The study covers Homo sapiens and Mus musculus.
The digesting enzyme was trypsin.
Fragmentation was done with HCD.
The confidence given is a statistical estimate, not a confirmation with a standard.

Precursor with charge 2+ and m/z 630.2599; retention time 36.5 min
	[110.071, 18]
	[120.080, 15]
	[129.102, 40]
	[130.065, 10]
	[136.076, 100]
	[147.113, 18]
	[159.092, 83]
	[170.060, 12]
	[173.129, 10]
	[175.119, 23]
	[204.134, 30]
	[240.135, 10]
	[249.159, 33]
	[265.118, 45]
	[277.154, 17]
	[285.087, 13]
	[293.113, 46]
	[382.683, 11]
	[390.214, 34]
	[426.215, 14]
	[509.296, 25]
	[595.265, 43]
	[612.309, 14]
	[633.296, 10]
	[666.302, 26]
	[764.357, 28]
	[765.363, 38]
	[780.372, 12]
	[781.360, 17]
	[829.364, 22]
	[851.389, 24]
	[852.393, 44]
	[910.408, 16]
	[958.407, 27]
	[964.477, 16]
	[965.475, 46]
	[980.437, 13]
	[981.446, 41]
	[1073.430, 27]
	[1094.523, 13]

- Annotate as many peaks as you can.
  175.119 is y1 +R | 595.265 is y4 +PC[+57.0215]Y | 666.302 is y5 +A | 829.364 is y6 +Y | 958.407 is y7 +E | 1073.430 is y8 +D | 136.076 is Imm-Y | 159.092 is Imm-W

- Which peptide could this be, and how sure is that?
  WDEYAPC[+57.0215]YR
Probability: 99%

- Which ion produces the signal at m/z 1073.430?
  The ion at m/z 1073.430 is y8, corresponding to the last 8 residues (DEYAPCYR), charge 1+.

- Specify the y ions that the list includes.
  y1, y4, y5, y6, y7 and y8.

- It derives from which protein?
  Centriole, cilia and spindle-associated protein (Ccsap, Q8QZT2, Mus musculus), residues 20 to 28.